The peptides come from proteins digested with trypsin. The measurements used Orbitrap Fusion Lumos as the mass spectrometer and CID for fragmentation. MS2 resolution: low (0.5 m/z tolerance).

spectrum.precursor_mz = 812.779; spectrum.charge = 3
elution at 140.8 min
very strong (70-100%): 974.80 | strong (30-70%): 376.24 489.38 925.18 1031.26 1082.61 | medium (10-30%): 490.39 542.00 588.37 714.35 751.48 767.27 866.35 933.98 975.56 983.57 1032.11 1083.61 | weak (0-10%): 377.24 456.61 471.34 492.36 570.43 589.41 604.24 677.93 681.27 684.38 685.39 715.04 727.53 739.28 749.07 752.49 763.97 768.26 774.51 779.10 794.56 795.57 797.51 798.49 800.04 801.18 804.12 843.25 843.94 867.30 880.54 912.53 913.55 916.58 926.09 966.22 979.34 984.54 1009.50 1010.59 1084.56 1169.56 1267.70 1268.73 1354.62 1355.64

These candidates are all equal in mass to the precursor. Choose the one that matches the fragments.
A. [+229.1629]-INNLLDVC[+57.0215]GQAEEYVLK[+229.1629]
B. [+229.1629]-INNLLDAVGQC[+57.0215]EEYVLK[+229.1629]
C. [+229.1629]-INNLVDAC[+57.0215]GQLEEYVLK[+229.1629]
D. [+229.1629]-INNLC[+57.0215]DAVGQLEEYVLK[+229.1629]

B - [+229.1629]-INNLLDAVGQC[+57.0215]EEYVLK[+229.1629].

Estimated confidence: 99%
Peak labels: y1 376.24, y1 M+1 377.24, y2-18 471.34, y2 489.38, y2 M+1 490.39, b7^2+ 492.36, b8^2+ 542.00, y3 588.37, y3 M+1 589.41, y9^2+ 677.93, b4 684.38, b11^2+ 714.35, y10^2+ 727.53, y4 751.48, y4 M+1 752.49, b5 797.51, b5 M+1 798.49, y5 880.54, b6 912.53, b6 M+1 913.55, b14^2+ 925.18, y14^2+ 933.98, b15^2+ 974.80, b7 983.57, b7 M+1 984.54, y6 1009.50, b16^2+ 1031.26, b8 1082.61, b8 M+1 1083.61, y7 1169.56, b10 1267.70, b10 M+1 1268.73, y9 1354.62, y9 M+1 1355.64